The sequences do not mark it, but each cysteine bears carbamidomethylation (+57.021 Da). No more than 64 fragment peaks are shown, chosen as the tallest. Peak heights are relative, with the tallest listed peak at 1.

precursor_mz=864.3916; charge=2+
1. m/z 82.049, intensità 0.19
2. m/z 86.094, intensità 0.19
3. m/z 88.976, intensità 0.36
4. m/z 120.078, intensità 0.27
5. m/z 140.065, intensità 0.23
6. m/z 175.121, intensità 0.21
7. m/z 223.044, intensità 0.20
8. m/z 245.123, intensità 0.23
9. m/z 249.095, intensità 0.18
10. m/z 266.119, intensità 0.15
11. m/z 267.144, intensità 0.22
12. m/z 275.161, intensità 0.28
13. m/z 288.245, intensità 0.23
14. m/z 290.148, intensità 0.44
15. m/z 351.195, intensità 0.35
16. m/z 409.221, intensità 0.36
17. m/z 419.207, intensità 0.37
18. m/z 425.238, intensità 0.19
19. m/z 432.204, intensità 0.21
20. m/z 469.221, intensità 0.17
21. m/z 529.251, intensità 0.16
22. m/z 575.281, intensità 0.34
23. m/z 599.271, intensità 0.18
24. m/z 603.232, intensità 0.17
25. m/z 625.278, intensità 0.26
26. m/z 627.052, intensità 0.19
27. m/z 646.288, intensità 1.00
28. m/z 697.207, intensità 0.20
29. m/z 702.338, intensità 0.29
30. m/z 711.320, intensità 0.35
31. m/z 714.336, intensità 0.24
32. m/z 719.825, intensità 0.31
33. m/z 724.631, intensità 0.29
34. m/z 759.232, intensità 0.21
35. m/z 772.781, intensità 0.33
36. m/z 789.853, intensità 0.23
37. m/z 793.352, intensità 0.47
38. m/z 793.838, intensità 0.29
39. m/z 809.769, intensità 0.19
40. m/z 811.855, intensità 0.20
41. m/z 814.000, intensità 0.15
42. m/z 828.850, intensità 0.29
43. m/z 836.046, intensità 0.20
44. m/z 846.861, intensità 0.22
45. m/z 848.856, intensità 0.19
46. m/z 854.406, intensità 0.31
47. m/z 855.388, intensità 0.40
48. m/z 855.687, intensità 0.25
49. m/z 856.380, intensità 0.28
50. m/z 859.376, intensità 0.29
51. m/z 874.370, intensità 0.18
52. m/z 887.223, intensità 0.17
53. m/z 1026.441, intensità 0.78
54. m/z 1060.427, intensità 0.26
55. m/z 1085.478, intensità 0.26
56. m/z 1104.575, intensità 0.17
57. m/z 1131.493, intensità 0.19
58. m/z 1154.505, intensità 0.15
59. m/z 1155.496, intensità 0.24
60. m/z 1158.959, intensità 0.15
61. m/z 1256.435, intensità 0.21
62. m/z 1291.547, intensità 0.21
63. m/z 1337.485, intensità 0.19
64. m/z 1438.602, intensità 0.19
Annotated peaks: 175.12 y1 +R, 469.22 y3 +MY, 854.41 y7, 1026.44 y9 +GD, 1154.51 y10 +Q, 1291.55 y11 +H, 646.29 y11(2+), 719.83 y12(2+) +F, 793.35 y13(2+) +F, 290.15 b3 +AAF, 702.34 b6 +FHQ, 874.37 b8 +GD, 1131.49 b10 +WA, 711.32 y12-NH3(2+), 419.21 b4-H2O, 856.38 b8-H2O, 855.39 precursor-H2O(2+), 432.20 internal-FFH
Interpretation: AAFFHQGDWAAGMYR
Match confidence: 99%
Mods: none | Mass error: +0.7 ppm | Explained intensity: 37% | Cleavages seen: 9 of 14 | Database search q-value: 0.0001 | Protein: Carbohydrate ABC transporter substrate-binding protein (HFX_2896, I3R8K6) | Location: 304-318 | Taxon: Haloferax mediterranei | Stretches of unproven order: G7-D8, W9-A10, A11-G12, M13-Y14

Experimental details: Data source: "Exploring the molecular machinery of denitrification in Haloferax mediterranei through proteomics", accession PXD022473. The sample is from Haloferax mediterranei ATCC 33500. Sample conditions: strain: R-4 (ATCC 33500); material: membrane fraction (detergent micelles); genotype: wild type; treatment: anaerobic with 50 mM nitrate (denitrifying); time: 6 days anaerobic incubation; medium: 20% salt water with 0.5% yeast extract; extract: Triton X-100 solubilised membrane proteins; method: reversed-phase peptide LC, positive ESI QTOF, Auto MS/MS. Proteolytic enzyme: trypsin. Fragmented by CID.